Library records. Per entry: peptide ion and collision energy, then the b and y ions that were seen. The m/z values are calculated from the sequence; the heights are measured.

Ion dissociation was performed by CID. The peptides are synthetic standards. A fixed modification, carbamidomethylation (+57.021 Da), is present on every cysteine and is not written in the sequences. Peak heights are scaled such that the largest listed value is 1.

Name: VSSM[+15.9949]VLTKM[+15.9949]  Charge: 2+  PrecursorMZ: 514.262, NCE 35
166.053 : 0.520 y1
187.108 : 0.160 b2
274.140 : 0.010 b3
294.148 : 0.670 y2
304.178 : 0.060 y5^2
377.696 : 0.080 y6^2
395.196 : 1.000 y3
421.175 : 0.860 b4
431.739 : 0.100 b8^2
464.728 : 0.370 y8^2
508.280 : 0.490 y4
520.244 : 0.090 b5
607.348 : 0.490 y5
633.328 : 0.420 b6
734.375 : 0.290 b7
754.384 : 0.170 y6
841.416 : 0.540 y7
862.470 : 0.940 b8
928.448 : 0.170 y8

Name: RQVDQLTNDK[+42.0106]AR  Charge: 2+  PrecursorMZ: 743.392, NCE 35
285.167 : 0.020 b2
384.235 : 0.030 b3
416.262 : 0.510 y3
499.262 : 1.000 b4
531.289 : 0.030 y4
620.818 : 0.010 b10^2
627.321 : 0.060 b5
645.331 : 0.040 y5
656.336 : 0.020 b11^2
746.379 : 0.010 y6
841.453 : 0.040 b7
859.463 : 0.060 y7
955.496 : 0.050 b8
987.522 : 0.950 y8
1070.522 : 0.650 b9
1102.549 : 0.080 y9
1201.617 : 0.060 y10
1240.628 : 0.050 b10
1311.665 : 0.110 b11
1329.676 : 0.100 y11

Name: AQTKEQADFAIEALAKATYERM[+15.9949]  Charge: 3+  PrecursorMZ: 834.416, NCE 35
301.151 : 0.039 b3
322.154 : 0.039 y2
343.677 : 0.020 b6^2
429.246 : 0.039 b4
451.197 : 0.059 y3
457.724 : 0.059 y7^2
493.242 : 0.059 y8^2
510.243 : 0.020 b9^2
545.762 : 0.098 b10^2
549.784 : 0.039 y9^2
558.288 : 0.098 b5
585.303 : 0.118 y10^2
602.304 : 0.216 b11^2
614.260 : 0.157 y4
649.824 : 0.235 y11^2
666.825 : 0.098 b12^2
686.347 : 0.137 b6
702.344 : 0.314 b13^2
706.366 : 0.118 y12^2
715.308 : 0.373 y5
741.885 : 0.274 y13^2
757.384 : 0.137 b7
758.886 : 0.137 b14^2
786.345 : 0.706 y6
794.404 : 0.196 b15^2
815.419 : 0.392 y14^2
858.452 : 0.059 b16^2
872.411 : 0.177 b8
893.970 : 0.118 b17^2
908.451 : 0.274 y16^2
914.440 : 0.294 y7
944.494 : 0.118 b18^2
972.480 : 0.353 y17^2
985.477 : 0.333 y8
1019.479 : 0.118 b9
1026.026 : 0.039 b19^2
1037.001 : 1.000 y18^2
1090.516 : 0.255 b10
1098.561 : 0.118 y9
1101.049 : 0.333 y19^2
1151.573 : 0.588 y20^2
1168.598 : 0.196 b21^2
1169.598 : 0.157 y10
1203.600 : 0.078 b11
1215.602 : 0.039 y21^2
1298.641 : 0.373 y11
1332.643 : 0.059 b12
1403.680 : 0.510 b13
1411.725 : 0.020 y12
1516.764 : 0.039 b14
1587.801 : 0.039 b15

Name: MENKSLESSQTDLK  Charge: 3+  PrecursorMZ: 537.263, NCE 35
260.197 : 0.570 y2
261.090 : 0.310 b2
295.634 : 0.020 b5^2
302.669 : 0.050 y5^2
346.185 : 0.110 y6^2
352.176 : 0.170 b6^2
375.224 : 0.150 y3
389.701 : 0.570 y7^2
416.697 : 0.740 b7^2
454.222 : 0.090 y8^2
460.213 : 0.240 b8^2
476.271 : 0.570 y4
503.228 : 0.240 b4
503.729 : 0.270 b9^2
510.764 : 0.210 y9^2
554.280 : 0.090 y10^2
567.758 : 0.230 b10^2
590.260 : 0.110 b5
604.330 : 0.480 y5
618.282 : 0.160 b11^2
675.796 : 1.000 b12^2
691.362 : 0.490 y6
703.344 : 0.290 b6
732.338 : 0.220 b13^2
739.870 : 0.560 y13^2
778.394 : 0.850 y7
832.387 : 0.420 b7
907.437 : 0.130 y8
919.419 : 0.070 b8
1006.451 : 0.020 b9

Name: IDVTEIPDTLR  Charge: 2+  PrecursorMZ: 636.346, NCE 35
229.118 : 0.030 b2
328.187 : 0.050 b3
389.251 : 0.020 y3
429.234 : 0.050 b4
472.756 : 0.010 y8^2
504.278 : 0.020 y4
522.290 : 0.120 y9^2
558.277 : 0.260 b5
601.330 : 1.000 y5
671.361 : 0.400 b6
714.414 : 0.420 y6
843.457 : 0.210 y7
944.505 : 0.240 y8
1043.573 : 0.070 y9
1097.573 : 0.010 b10
1158.600 : 0.010 y10

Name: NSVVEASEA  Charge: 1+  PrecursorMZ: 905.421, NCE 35
301.151 : 0.066 b3
306.130 : 0.013 y3
377.167 : 0.039 y4
400.219 : 0.092 b4
506.209 : 0.224 y5
529.262 : 0.158 b5
600.299 : 0.447 b6
605.278 : 0.171 y6
687.331 : 0.355 b7
704.346 : 0.039 y7
791.378 : 0.013 y8
816.373 : 1.000 b8

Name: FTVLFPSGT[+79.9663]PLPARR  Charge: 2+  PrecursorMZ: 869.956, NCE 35
331.220 : 0.030 y2
348.192 : 0.020 b3
445.734 : 0.010 y7^2
461.276 : 0.060 b4
474.245 : 0.030 y8^2
499.310 : 0.230 y4
517.761 : 0.070 y9^2
566.287 : 0.060 y10^2
608.344 : 0.120 b5
612.394 : 0.020 y5
639.821 : 0.150 y11^2
696.363 : 0.070 y12^2
705.397 : 0.040 b6
709.447 : 1.000 y6
745.898 : 0.110 y13^2
782.900 : 0.030 b14^2
792.429 : 0.070 b7
796.421 : 0.070 y14^2
849.451 : 0.100 b8
890.461 : 0.020 y7
947.482 : 0.030 y8
1030.464 : 0.050 b9
1034.514 : 0.160 y9
1131.567 : 0.410 y10
1240.601 : 0.060 b11
1278.635 : 0.070 y11
1391.719 : 0.010 y12
1564.792 : 0.030 b14